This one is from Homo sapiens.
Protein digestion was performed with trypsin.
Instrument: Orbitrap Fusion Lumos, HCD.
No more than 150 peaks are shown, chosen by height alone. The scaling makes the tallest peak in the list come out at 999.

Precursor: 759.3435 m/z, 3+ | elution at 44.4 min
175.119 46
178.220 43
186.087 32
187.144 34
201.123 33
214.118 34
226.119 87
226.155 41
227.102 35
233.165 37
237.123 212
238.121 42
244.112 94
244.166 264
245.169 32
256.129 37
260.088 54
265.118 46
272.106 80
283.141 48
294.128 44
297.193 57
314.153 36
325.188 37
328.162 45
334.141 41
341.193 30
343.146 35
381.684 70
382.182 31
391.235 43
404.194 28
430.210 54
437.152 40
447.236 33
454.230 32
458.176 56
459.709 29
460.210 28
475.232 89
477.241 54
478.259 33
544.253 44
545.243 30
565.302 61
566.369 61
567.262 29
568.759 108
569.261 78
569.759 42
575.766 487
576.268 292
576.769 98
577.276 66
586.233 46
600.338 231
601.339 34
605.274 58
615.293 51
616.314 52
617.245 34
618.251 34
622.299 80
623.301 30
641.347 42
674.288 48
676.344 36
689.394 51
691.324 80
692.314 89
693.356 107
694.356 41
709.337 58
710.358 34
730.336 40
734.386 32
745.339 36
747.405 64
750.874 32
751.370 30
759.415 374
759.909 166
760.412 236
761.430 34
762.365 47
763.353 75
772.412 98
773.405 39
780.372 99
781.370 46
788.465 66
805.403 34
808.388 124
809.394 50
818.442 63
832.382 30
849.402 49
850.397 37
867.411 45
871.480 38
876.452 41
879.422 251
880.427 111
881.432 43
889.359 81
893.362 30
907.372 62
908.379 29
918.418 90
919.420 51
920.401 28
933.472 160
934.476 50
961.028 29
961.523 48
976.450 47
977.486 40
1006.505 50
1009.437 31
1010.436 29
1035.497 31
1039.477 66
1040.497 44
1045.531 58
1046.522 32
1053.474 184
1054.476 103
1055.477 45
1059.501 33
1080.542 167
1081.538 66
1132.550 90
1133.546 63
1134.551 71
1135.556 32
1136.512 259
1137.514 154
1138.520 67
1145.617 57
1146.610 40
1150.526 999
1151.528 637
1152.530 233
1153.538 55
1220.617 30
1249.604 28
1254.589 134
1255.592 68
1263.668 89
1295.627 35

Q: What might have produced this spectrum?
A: AAANFFSASC[+57.0215]VPC[+71.0371]ADQSSFPK
Est. probability: 0.90

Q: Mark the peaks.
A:
186.087  AN internal
214.118  b3
226.155  y2-H2O
244.112  PC[+71.0371]-CO internal
244.166  y2
245.169  y2 isotope
272.106  PC[+71.0371] internal
328.162  b4
343.146  PC[+71.0371]A internal
391.235  y3
404.194  AANF internal
447.236  a5
458.176  PC[+71.0371]AD internal
475.232  b5
478.259  y4
565.302  y5
567.262  y10-NH3++
575.766  y10++
576.268  y10++ isotope
576.769  y10++ 2nd isotope
577.276  y10++ 3rd isotope
586.233  PC[+71.0371]ADQ internal
605.274  b6-NH3
622.299  b6
623.301  b6 isotope
676.344  y6-NH3
691.324  b7-H2O
692.314  b7-NH3
693.356  y6
694.356  y6 isotope
709.337  b7
762.365  b8-H2O
763.353  b8-NH3
780.372  b8
781.370  b8 isotope
808.388  y7
809.394  y7 isotope
849.402  b9-H2O
867.411  b9
879.422  y8
880.427  y8 isotope
881.432  y8 2nd isotope
1009.437  b10-H2O
1010.436  b10-H2O isotope
1053.474  y9
1054.476  y9 isotope
1055.477  y9 2nd isotope
1138.520  prec++
1150.526  y10
1151.528  y10 isotope
1152.530  y10 2nd isotope
1153.538  y10 3rd isotope
1249.604  y11

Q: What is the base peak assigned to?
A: m/z 1150.526 = y10; the last 10 residues (PCADQSSFPK), charge 1+.

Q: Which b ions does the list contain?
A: b3, b4, b5, b6, b7, b8 and b9.

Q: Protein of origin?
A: Serotransferrin (TF, Q29443, Bos taurus), residues 167 to 187.